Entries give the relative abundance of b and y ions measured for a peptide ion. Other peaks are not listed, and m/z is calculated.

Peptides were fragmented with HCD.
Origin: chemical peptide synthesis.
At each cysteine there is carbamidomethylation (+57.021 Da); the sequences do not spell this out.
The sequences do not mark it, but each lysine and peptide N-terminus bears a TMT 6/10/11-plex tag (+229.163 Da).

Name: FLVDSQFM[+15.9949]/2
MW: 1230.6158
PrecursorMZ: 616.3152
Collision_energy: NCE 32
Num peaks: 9
166.053 86 y1
313.122 66 y2
377.239 11 b1
490.323 26 b2
589.391 34 b3
704.418 71 b4
791.450 34 b5
919.509 100 b6
1066.577 24 b7

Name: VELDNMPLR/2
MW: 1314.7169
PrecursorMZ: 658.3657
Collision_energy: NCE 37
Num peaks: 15
175.119 54 y1
288.203 2 y2
329.239 24 b1
385.256 18 y3
458.281 33 b2
516.296 9 y4
571.365 13 b3
630.339 100 y5
686.392 76 b4
745.366 9 y6
800.435 75 b5
858.450 22 y7
931.476 37 b6
987.493 30 y8
1028.528 4 b7

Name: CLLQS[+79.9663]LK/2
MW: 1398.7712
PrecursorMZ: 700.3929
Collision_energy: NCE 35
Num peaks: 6
376.276 100 y1
390.201 49 b1
489.360 52 y2
503.285 53 b2
616.369 49 b3
744.428 25 b4

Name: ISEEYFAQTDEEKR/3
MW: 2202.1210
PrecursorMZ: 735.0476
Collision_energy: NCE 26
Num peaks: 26
175.119 17 y1
266.692 55 y2(2+)
331.213 13 y3(2+)
343.254 29 b1
395.735 100 y4(2+)
430.286 5 b2
453.248 6 y5(2+)
503.772 8 y6(2+)
567.801 8 y7(2+)
603.320 8 y8(2+)
676.854 8 y9(2+)
688.371 26 b4
758.386 23 y10(2+)
790.462 3 y4
822.907 16 y11(2+)
851.435 23 b5
887.428 9 y12(2+)
905.489 5 y5
930.944 67 y13(2+)
998.503 15 b6
1006.537 6 y6
1015.012 28 b13(2+)
1069.540 14 b7
1134.595 4 y7
1413.674 24 b10
1671.759 6 b12

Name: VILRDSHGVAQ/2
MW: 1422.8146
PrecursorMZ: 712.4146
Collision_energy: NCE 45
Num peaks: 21
147.076 45 y1
218.114 29 y2
329.239 100 b1
374.203 2 y4
413.771 28 b5(2+)
442.323 79 b2
457.287 11 b6(2+)
511.262 12 y5
525.817 35 b7(2+)
554.327 65 b8(2+)
555.407 37 b3
598.294 5 y6
603.861 11 b9(2+)
639.380 3 b10(2+)
711.508 4 b4
713.321 2 y7
826.535 8 b5
913.567 4 b6
982.506 4 y9
1095.591 8 y10
1107.647 4 b8

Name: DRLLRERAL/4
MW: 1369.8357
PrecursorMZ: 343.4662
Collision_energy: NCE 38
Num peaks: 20
132.102 27 y1
203.139 9 y2
251.153 100 b2(2+)
253.161 14 y6(3+)
295.194 23 b5(3+)
307.695 18 b3(2+)
322.696 50 y5(2+)
338.208 16 b6(3+)
342.889 12 y8(3+)
345.197 79 b1
359.240 20 y3
364.237 18 b4(2+)
379.238 80 y6(2+)
390.242 11 b7(3+)
413.921 7 b8(3+)
435.780 21 y7(2+)
442.287 5 b5(2+)
488.283 30 y4
501.298 4 b2
506.809 54 b6(2+)

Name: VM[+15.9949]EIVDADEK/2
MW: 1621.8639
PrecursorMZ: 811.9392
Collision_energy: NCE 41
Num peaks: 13
329.239 81 b1
376.276 64 y1
476.274 8 b2
505.318 100 y2
605.317 16 b3
620.345 21 y3
691.382 62 y4
718.401 5 b4
806.409 26 y5
905.478 22 y6
932.496 4 b6
1018.562 8 y7
1147.604 8 y8

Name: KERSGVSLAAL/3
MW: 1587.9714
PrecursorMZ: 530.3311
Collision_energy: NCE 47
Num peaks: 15
132.102 94 y1
203.139 35 y2
294.218 3 b1(2+)
358.739 7 b2(2+)
436.790 8 b3(2+)
480.306 3 b4(2+)
508.816 17 b5(2+)
558.351 26 b6(2+)
573.361 3 y6
601.867 100 b7(2+)
658.409 27 b8(2+)
693.927 8 b9(2+)
716.471 5 b2
1115.694 3 b6
1202.726 8 b7

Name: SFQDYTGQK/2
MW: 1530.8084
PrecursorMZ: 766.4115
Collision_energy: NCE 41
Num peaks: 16
317.202 59 b1
376.276 41 y1
464.271 28 b2
504.334 12 y2
561.356 34 y3
592.329 23 b3
662.403 23 y4
707.356 100 b4
825.467 22 y5
870.419 15 b5
940.494 8 y6
971.467 7 b6
1028.489 6 b7
1068.552 3 y7
1156.547 3 b8
1215.621 2 y8

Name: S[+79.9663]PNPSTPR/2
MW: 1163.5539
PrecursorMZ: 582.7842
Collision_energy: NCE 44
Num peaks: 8
175.119 55 y1
272.172 100 y2
373.219 11 y3
397.169 54 b1
557.304 72 y5
608.264 30 b3
671.347 21 y6
768.400 96 y7